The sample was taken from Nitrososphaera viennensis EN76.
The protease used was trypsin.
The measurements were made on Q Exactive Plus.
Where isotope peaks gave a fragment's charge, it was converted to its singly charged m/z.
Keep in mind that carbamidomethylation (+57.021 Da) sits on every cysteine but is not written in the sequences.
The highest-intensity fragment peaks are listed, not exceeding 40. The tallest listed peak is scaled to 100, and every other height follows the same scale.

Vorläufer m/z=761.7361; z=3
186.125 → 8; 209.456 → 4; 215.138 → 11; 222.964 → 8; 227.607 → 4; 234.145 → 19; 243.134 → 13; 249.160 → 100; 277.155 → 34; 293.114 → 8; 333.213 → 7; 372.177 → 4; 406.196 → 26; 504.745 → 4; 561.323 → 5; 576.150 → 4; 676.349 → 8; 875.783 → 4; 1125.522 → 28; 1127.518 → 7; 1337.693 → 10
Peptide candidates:
  LYEIELGKLVGMNFDEVVSK (confidence 90%)
PTMs: none
Elemental formula: C104H167N23O32S
Theoretical neutral mass: 2282.1868 Da
Bond coverage: 7 of 19
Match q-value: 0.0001
Protein match: 2,3-bisphosphoglycerate-dependent phosphoglycerate mutase (gpmB, A0A060HNI8)
Protein positions: 81-100
Protein's organism: Nitrososphaera viennensis
Peak identities: 186.125 (internal GK), 215.138 (internal EI-CO), 234.145 (y2), 243.134 (internal EI), 249.160 (a2), 277.155 (b2), 293.114 (internal YE), 333.213 (y3), 372.177 (internal EIE), 406.196 (b3), 561.323 (y5), 676.349 (y6), 1125.522 (y10)